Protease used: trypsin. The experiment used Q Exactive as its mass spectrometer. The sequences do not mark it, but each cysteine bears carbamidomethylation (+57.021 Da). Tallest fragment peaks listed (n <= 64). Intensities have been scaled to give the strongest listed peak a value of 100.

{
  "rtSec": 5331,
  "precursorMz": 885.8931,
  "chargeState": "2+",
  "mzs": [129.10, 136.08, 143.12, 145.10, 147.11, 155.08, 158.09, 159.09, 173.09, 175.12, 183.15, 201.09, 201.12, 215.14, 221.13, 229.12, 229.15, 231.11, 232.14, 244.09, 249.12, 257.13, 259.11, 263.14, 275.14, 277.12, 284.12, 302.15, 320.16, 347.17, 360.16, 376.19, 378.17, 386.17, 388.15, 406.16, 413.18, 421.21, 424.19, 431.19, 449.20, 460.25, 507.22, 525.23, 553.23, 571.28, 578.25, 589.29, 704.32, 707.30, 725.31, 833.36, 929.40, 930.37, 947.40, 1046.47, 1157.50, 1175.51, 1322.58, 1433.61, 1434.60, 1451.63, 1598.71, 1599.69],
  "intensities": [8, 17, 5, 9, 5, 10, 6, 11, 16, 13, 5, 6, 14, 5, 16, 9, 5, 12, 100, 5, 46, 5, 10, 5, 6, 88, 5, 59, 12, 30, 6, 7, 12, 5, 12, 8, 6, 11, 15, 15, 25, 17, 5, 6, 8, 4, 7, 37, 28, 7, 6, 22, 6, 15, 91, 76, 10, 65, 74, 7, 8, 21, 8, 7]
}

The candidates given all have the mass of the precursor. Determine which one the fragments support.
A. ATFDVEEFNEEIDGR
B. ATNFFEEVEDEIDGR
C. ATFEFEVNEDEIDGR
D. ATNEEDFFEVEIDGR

Answer: C
In terms of matched b and y ions, the counts are 9 for A, 9 for B, 16 for C and 7 for D.

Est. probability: 99%
Matched peaks: y1+ = 175.12, y2+ = 232.14, y3+ = 347.17, y4+ = 460.25, y5+ = 589.29, y6+ = 704.32, y7+ = 833.36, y8+ = 947.40, y9+ = 1046.47, y10+ = 1175.51, y11+ = 1322.58, y12+ = 1451.63, b2+ = 173.09, b3+ = 320.16, b4+ = 449.20, b6+ = 725.31, y1-NH3+ = 158.09, y5-H2O+ = 571.28, y8-H2O+ = 929.40, y8-NH3+ = 930.37, y10-H2O+ = 1157.50, y12-H2O+ = 1433.61, y12-NH3+ = 1434.60, b2-H2O+ = 155.08, b3-H2O+ = 302.15, b4-H2O+ = 431.19, b5-H2O+ = 578.25, b6-H2O+ = 707.30, a2+ = 145.10, a4+ = 421.21, int. EV-CO = 201.12, int. TF-CO = 221.13, int. EV = 229.12, int. TF-H2O = 231.11, int. NE = 244.09, int. TF = 249.12, int. FE-H2O = 259.11, int. FE = 277.12, int. TFE-H2O = 360.16, int. FEV = 376.19, int. TFE = 378.17, int. EFE-H2O = 388.15, int. EFE = 406.16, int. FEF = 424.19, int. TFEF = 525.23, int. FEFE = 553.23